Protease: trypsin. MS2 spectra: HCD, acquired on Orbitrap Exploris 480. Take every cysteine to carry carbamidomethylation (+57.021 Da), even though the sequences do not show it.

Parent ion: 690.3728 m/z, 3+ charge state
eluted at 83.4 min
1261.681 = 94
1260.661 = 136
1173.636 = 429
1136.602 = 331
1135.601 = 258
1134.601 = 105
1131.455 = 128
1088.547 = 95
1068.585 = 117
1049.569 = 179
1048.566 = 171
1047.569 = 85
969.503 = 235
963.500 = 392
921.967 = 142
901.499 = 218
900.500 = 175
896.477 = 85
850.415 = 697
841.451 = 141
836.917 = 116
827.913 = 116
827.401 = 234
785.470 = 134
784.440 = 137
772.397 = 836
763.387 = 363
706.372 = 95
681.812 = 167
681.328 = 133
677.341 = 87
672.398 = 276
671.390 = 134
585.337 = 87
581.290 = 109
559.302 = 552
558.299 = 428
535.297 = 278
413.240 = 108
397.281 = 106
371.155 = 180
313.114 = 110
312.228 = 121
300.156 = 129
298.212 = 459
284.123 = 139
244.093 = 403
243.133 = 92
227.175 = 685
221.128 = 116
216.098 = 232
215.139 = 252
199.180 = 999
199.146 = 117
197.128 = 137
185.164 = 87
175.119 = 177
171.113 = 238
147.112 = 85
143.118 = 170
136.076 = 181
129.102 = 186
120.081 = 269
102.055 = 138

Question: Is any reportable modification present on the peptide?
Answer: No modification to report.

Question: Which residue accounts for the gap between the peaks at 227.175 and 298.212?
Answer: They sit 71.037 apart, and that matches alanine (A) (residue mass 71.037).

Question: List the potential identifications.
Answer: IIAVEPADSPILSGGNPGPHK (secure)

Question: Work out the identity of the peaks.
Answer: a2 at 199.180, y16(2+) at 772.397, y9 at 850.415, b2 at 227.175, b3 at 298.212, y12 at 1173.636, y10 at 963.500, y8 at 763.387, y5 at 535.297, int. AV at 171.113, y20-18(2+) at 969.503, y1-18 at 129.102, int. PADS at 371.155, int. AV-28 at 143.118, y19(2+) at 921.967, int. PAD at 284.123, Imm-E at 102.055, y13 at 1260.661, int. AVE at 300.156, y17-18(2+) at 827.913, y17(2+) at 836.917, int. PADSPI at 581.290, int. IAVE at 413.240, b4 at 397.281, y1 at 147.112, b9 at 896.477

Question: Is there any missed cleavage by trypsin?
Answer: Missed cleavages: none.

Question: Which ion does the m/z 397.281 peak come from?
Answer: That's b4 at m/z 397.281, in other words the first 4 residues (IIAV), charge 1+.

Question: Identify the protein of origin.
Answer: cysteine synthase (cysK, Q1MMH2, Rhizobium johnstonii), residues 209 to 229; number of other genes with the same peptide: 8.